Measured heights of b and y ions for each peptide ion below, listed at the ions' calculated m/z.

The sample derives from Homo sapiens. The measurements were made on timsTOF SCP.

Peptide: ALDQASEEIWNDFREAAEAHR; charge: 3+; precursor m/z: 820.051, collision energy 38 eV
980.4508(100) "y16++"
807.8922(88) "y13++"
1015.9694(81) "y17++"
936.9348(79) "y15++"
902.9105(77) "b15++"
383.2150(72) "y3"
957.4524(67) "b9"
658.3105(62) "y11++"
1079.9987(60) "y18++"
938.4290(58) "b16++"
543.7756(51) "y9++"
583.2947(50) "y5"
586.2831(44) "b6"
428.2140(41) "b4"
872.4135(40) "y14++"
499.2511(37) "b5"
844.3683(14) "b8"

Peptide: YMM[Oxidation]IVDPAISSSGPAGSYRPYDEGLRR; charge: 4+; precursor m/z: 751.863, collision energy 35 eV
818.9131(100) "y14++"
1000.4662(94) "b19++"
442.1465(93) "b3"
315.6877(90) "y5++"
847.4239(83) "y15++"
769.3259(80) "b6"
295.1111(75) "b2"
977.9719(68) "y18++"
555.2305(61) "b4"
654.2990(59) "b5"
1130.5243(50) "b21++"
934.4559(9) "y17++"

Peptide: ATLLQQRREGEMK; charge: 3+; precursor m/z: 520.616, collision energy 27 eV
694.3774(100) "y11++"
641.8467(56) "b11++"
744.9012(40) "y12++"
278.1533(32) "y2"
637.8353(29) "y10++"
581.2933(29) "y9++"
375.1842(26) "y6++"
548.8147(26) "b9++"
593.2599(26) "y5"
811.4785(24) "b7"
577.3254(23) "b10++"
453.2347(17) "y7++"
655.3774(17) "b6"
707.3670(3) "b12++"
399.2602(3) "b4"
749.3610(3) "y6"

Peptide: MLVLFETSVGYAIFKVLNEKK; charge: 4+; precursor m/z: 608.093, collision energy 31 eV
604.3527(100) "b5"
595.3688(69) "y10++"
705.4112(66) "y12++"
676.9005(59) "y11++"
730.4457(51) "y6"
733.3953(23) "b6"

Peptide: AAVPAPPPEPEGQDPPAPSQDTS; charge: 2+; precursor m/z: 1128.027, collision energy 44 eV
634.2679(100) "y6"
899.4105(61) "y9"
1199.5175(60) "y12"
830.4407(51) "b9"
410.2398(49) "b5"
1241.6161(48) "b13"
705.3050(47) "y7"
507.2926(46) "b6"
604.3453(43) "b7"
450.1831(39) "y4"
339.2027(38) "b4"
1356.6431(36) "b14"
1056.5360(33) "b11"
1014.4374(31) "y10"
1425.6128(21) "y14"